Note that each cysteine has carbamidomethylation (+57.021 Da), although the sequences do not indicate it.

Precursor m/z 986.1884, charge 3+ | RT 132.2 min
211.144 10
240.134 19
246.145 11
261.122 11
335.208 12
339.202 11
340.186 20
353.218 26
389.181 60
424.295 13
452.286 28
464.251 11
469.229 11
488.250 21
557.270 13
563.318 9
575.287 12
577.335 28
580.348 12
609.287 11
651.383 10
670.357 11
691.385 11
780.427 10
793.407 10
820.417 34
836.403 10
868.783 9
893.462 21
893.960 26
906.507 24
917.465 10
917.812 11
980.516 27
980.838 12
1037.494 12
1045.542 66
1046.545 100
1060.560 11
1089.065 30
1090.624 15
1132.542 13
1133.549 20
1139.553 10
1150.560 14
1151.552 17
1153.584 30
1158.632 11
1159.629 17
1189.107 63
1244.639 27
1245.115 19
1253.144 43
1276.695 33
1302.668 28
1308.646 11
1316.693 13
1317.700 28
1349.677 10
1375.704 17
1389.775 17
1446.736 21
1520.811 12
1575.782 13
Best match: [Gln->pyro-Glu]-QKIVQAEGEAEAAKMLGEALSKNPGYIK
Conf.: confident, 99%
Other candidates: none
Mods: cyclisation to pyroglutamate on the N-terminus
Intensity explained: 46%
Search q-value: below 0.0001
Taxon: Homo sapiens
Measured neutral mass: 2955.543 Da
Residues whose order the peaks leave open: Q1-K2, E9-A13, G17-E18, A19-L20, S21-K22, P24-K28
Labelled peaks:
y5	577.335
y6	691.385
y8	906.507
y10	1090.624
y12	1276.695
y13	1389.775
y14	1520.811
y20^2	1060.560
y21^2	1089.065
y22^2	1153.584
y23^2	1189.107
y24^2	1253.144
y25^2	1302.668
y25^3	868.783
b2	240.134
b3	353.218
b4	452.286
b5	580.348
b6	651.383
b7	780.427
b13	1308.646
y24-NH3^2	1244.639
b3-H2O	335.208
b5-NH3	563.318
b8-NH3	820.417
a4	424.295
p-NH3^3	980.516

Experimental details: Organisms in this study: Homo sapiens and Mus musculus. Protein cleavage by trypsin. Analysis was carried out on Q Exactive.